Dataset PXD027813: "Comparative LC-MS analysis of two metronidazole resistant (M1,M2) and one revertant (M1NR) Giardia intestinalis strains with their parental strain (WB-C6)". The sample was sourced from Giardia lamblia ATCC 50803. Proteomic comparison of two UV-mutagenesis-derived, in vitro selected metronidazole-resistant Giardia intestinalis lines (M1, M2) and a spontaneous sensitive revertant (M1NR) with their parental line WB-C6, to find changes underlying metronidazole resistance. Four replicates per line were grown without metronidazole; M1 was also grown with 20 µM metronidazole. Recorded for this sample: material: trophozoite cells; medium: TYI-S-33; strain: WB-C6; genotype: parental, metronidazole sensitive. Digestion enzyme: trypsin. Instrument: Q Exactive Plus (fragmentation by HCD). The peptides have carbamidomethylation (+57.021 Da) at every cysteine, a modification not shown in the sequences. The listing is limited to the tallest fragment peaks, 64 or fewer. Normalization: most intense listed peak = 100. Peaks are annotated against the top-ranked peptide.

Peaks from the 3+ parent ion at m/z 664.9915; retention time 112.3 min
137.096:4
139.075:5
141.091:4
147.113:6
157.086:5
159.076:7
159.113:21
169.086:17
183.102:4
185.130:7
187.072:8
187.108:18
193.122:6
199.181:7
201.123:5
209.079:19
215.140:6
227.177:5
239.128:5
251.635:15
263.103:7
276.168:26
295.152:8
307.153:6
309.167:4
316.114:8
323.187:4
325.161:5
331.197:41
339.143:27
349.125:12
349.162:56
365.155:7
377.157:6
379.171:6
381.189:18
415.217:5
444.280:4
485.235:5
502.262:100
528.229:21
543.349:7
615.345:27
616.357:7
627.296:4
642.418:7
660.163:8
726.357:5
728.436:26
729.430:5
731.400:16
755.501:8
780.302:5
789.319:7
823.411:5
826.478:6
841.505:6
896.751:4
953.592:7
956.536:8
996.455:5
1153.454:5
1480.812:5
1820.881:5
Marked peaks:
mz,ion
276.168,y2
502.262,y4
251.635,y4(2+)
615.345,y5
728.436,y6
841.505,y7
956.536,y8
187.072,b2
316.114,b3
789.319,b7
485.235,y4-17
159.076,a2
ID: DAEACLETFDLLIPETR
Match confidence: 0.99
Could also be: n/a
Elemental formula: C86H137N21O31S
Monoisotopic mass: 1991.9510 Da
Precursor mass error: +0.8 ppm
Bond coverage: 9 of 16
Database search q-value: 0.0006
Protein match: Uncharacterized protein (GL50803_009807, A8BQV1)
Location: 465-481
Organism: Giardia intestinalis
Neutral mass: 1991.953 Da